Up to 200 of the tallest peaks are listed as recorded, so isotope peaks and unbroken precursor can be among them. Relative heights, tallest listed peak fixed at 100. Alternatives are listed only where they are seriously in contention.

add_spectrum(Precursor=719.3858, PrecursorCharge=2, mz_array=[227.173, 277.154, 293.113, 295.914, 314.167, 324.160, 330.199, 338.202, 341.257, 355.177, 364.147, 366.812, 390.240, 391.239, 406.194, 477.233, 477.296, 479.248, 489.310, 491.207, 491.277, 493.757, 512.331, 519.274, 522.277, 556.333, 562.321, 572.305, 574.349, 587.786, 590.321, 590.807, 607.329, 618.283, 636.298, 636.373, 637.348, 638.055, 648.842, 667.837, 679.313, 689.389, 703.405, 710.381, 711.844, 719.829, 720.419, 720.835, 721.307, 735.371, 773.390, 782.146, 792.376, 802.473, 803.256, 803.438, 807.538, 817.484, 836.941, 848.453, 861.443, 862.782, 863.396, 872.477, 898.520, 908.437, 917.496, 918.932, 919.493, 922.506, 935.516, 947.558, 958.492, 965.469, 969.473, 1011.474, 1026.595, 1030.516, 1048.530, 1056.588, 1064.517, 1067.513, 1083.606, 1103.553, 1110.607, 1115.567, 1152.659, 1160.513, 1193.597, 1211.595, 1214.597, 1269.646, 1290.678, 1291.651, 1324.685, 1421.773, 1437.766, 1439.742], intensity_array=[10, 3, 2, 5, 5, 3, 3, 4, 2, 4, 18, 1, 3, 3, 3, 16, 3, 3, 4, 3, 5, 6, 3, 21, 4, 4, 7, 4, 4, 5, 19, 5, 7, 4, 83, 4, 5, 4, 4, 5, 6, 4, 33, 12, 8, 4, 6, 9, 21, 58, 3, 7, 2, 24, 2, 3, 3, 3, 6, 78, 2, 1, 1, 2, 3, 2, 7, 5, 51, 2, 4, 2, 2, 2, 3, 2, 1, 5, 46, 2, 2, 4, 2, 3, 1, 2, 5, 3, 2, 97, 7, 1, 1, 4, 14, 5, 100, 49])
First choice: LLYEALVDC(cam)K(hib)K
Reliability: highly likely
Next best: LLYEALVDC(cam)KK(hib) - less likely
Error: -1.0 ppm
Bond coverage: 9 of 10
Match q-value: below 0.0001
Protein match: Eukaryotic translation initiation factor 3 subunit M (Eif3m, Q99JX4)
Position in protein: 167-177
Neutral mass: 1436.757 Da
Labelled peaks, taking the likeliest candidate: precursor 1437.766, y9 1211.595, y4 636.298, y6 848.453, y5 735.371, y7 919.493, y8 1048.530, b6 703.405, b7 802.473, b4 519.274, b5 590.321, int(YEA) 364.147, int(LYEA) 477.233, y10 1324.685, precursor-H2O^2+ 710.381, b2 227.173, a5 562.321, b8 917.496, y8-H2O 1030.516, y4-H2O 618.283, b10 1291.651, b5-H2O 572.305, int(LYE) 406.194, int(LY) 277.154, b3 390.240, y9-H2O 1193.597, int(YE) 293.113

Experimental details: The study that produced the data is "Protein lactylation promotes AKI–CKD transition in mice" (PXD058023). Source species: Mus musculus. Recorded for this sample: material: kidney. Protein cleavage by trypsin. For these measurements the instrument was timsTOF Pro. Where isotope peaks gave a fragment's charge, it was converted to its singly charged m/z.